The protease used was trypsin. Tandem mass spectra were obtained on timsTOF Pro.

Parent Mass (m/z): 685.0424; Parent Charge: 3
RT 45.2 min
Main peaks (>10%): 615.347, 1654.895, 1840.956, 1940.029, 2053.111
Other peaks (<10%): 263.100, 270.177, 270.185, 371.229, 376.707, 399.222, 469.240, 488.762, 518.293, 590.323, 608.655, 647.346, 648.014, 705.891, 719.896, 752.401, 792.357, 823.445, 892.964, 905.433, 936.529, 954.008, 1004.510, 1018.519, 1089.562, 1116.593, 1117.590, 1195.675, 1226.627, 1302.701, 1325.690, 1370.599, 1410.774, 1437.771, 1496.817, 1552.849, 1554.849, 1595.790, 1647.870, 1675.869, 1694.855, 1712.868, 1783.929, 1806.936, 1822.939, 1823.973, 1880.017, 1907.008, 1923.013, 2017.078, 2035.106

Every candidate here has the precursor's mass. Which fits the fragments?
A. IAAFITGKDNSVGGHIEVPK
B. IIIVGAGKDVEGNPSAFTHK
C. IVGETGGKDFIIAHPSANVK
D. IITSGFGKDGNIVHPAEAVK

Candidate C. Per candidate, the matched b and y ions number 3 for A, 3 for B, 18 for C and 5 for D.

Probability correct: 0.99
Marked peaks: 270.185 b3; 371.229 a4; 376.707 y7²⁺; 399.222 b4; 469.240 PSANV internal; 518.293 y5; 615.347 y6; 647.346 y12-H2O²⁺; 719.896 b14²⁺; 752.401 y7; 823.445 y8; 936.529 y9; 954.008 b19²⁺; 1004.510 b10; 1117.590 b11; 1496.817 y14; 1654.895 y16; 1675.869 b17-H2O; 1783.929 y17; 1822.939 y18-H2O; 1840.956 y18; 1907.008 b19; 1923.013 y19-NH3; 1940.029 y19; 2053.111 precursor